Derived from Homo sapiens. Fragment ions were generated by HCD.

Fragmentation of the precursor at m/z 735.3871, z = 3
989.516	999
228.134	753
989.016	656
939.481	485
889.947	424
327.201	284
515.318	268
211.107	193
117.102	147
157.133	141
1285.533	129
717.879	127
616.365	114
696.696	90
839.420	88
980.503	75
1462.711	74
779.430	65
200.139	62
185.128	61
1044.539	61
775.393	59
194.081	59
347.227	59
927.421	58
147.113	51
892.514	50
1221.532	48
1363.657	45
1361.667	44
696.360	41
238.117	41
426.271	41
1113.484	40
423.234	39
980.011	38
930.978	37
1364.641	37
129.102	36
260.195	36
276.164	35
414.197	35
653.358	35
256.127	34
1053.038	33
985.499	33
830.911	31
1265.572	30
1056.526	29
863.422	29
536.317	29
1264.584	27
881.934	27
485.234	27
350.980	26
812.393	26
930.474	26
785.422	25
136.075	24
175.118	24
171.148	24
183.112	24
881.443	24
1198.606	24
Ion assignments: [(147.113, "y1 +K"), (260.195, "y2 +L"), (347.227, "y3 +S"), (515.318, "y5 +PA"), (616.365, "y6 +T"), (779.430, "y7 +Y"), (892.514, "y8 +L"), (653.358, "y11^2 +REQ"), (717.879, "y12^2 +E"), (775.393, "y13^2 +D"), (839.420, "y14^2 +Q"), (889.947, "y15^2 +T"), (939.481, "y16^2 +V"), (989.016, "y17^2 +V"), (1053.038, "y18^2 +Q"), (228.134, "b2 +VQ"), (327.201, "b3 +V"), (426.271, "b4 +V"), (129.102, "y1-H2O"), (830.911, "y14-NH3^2"), (930.474, "y16-H2O^2"), (930.978, "y16-NH3^2"), (980.011, "y17-H2O^2"), (980.503, "y17-NH3^2"), (1044.539, "y18-NH3^2"), (211.107, "b2-NH3"), (881.443, "b8-H2O"), (200.139, "a2"), (238.117, "int PAS-H2O"), (256.127, "int PAS"), (136.075, "imm. Y"), (989.516, "y17^2 13C")]
Interpretation: VQVVTQDEREQLYTPASLK
Probability correct: 99%
Also possible: none
Mods: none | Explained intensity: 78% | Cleavages seen: 15 of 18 | Species: Homo sapiens